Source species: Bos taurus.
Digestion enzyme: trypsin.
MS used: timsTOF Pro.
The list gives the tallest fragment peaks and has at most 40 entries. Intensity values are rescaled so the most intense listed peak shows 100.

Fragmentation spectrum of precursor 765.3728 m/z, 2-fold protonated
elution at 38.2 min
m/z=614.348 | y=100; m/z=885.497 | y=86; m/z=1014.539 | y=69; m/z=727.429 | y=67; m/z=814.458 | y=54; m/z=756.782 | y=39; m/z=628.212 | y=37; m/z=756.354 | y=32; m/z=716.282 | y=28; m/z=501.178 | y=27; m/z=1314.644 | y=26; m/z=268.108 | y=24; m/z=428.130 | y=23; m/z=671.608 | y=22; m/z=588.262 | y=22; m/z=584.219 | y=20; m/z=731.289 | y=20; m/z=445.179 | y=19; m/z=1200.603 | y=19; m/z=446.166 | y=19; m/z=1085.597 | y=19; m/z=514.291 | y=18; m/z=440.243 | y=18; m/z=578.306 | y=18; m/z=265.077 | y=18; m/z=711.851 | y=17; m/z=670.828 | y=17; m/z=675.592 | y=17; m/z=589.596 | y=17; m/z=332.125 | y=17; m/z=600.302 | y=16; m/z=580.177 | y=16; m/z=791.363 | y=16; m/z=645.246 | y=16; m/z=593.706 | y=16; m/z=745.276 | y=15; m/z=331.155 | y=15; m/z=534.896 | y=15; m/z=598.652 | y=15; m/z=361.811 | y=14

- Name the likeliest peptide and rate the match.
  NTNDAEASLPEIQK (secure, 99%)

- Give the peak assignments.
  [(614.348, "y5"), (628.212, "b6-NH3"), (645.246, "b6"), (716.282, "b7"), (727.429, "y6"), (756.354, "p-H2O(2+)"), (814.458, "y7"), (885.497, "y8"), (1014.539, "y9"), (1200.603, "y11"), (1314.644, "y12")]

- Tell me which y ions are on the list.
  y5, y6, y7, y8, y9, y11 and y12.